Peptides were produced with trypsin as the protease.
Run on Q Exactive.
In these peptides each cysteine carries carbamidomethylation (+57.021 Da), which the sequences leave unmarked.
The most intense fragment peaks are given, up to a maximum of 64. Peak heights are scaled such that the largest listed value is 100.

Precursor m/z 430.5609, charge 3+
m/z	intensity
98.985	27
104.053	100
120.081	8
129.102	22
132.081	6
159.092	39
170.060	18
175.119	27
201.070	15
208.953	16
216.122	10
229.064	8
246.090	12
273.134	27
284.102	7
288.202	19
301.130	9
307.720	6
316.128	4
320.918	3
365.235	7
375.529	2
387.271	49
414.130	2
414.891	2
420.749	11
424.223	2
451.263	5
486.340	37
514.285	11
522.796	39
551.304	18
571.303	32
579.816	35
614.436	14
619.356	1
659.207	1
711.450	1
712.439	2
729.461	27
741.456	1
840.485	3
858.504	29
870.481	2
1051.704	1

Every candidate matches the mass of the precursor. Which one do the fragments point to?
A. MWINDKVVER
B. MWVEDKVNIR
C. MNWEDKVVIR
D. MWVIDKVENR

MNWEDKVVIR, option C.

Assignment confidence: 99%
Peak labels:
104.053 immonium M
159.092 immonium W
175.119 y1
229.064 b2-NH3
246.090 b2
273.134 int NW-CO
288.202 y2
301.130 int NW
307.720 y5++
316.128 int WE
365.235 y6++
387.271 y3
420.749 y7-H2O++
486.340 y4
514.285 y8-NH3++
522.796 y8++
571.303 y9-NH3++
579.816 y9++
614.436 y5
659.207 b5-NH3
711.450 y6-H2O
712.439 y6-NH3
729.461 y6
840.485 y7-H2O
858.504 y7